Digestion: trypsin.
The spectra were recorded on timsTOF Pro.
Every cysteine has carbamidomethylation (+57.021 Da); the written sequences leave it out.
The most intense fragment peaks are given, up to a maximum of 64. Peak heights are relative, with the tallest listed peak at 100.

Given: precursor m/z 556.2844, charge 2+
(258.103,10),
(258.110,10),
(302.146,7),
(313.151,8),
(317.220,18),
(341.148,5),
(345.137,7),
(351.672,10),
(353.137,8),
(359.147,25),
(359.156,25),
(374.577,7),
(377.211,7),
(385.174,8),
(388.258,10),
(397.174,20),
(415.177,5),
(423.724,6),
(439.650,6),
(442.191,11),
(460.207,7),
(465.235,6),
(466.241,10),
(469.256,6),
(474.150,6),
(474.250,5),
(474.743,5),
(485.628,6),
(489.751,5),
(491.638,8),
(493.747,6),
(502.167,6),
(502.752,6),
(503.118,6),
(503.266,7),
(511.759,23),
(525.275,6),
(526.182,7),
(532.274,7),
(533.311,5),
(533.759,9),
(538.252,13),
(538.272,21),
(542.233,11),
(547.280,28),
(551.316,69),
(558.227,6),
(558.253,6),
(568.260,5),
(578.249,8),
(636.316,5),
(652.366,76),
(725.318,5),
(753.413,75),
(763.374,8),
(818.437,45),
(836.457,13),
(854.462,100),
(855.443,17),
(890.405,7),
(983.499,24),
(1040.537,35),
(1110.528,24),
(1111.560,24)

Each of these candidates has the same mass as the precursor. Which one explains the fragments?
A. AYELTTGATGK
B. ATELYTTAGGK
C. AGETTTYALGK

Answer: C
Matched b and y ions stand at 1 for A, 1 for B and 12 for C.

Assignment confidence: firm
Fragment assignments: 854.462: y8, 652.366: y6, 753.413: y7, 551.316: y5, 1040.537: y10, 547.280: parent-18(2+), 359.156: b4, 983.499: y9, 1111.560: parent, 511.759: y10-18(2+), 317.220: y3, 836.457: y8-18, 442.191: b5-18, 258.110: b3, 388.258: y4, 460.207: b5, 377.211: y7(2+), 341.148: b4-18